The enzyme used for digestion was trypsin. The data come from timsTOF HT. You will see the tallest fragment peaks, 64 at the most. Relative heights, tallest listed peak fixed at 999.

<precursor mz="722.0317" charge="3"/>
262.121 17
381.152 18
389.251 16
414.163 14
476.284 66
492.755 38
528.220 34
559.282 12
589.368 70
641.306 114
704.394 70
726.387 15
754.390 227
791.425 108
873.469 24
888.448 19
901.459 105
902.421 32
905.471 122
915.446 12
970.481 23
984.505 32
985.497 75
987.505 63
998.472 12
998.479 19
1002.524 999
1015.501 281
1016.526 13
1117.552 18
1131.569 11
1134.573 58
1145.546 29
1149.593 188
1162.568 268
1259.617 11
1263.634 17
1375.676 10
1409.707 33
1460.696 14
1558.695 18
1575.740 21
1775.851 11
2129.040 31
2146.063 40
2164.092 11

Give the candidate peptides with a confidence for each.
NEHFLIFNFPNSDISLTR 0.99

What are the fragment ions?
389.251 y3
476.284 y4
589.368 y5
704.394 y6
791.425 y7
905.471 y8
1002.524 y9
1149.593 y10
1263.634 y11
381.152 b3
528.220 b4
641.306 b5
754.390 b6
901.459 b7
1015.501 b8
1162.568 b9
1259.617 b10
1460.696 b12
1775.851 b15
888.448 y8-NH3
984.505 y9-H2O
985.497 y9-NH3
492.755 y9-H2O++
1016.526 y17-H2O++
998.472 b8-NH3
1145.546 b9-NH3
1558.695 b13-NH3
873.469 a7
987.505 a8
1134.573 a9
2164.092 precursor
262.121 FN internal
414.163 PNSD internal

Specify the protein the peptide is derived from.
Uncharacterized protein (D1632_06175, A0A3M7LB10), residues 104 to 121.

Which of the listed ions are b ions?
b3, b4, b5, b6, b7, b8, b9, b10, b12 and b15.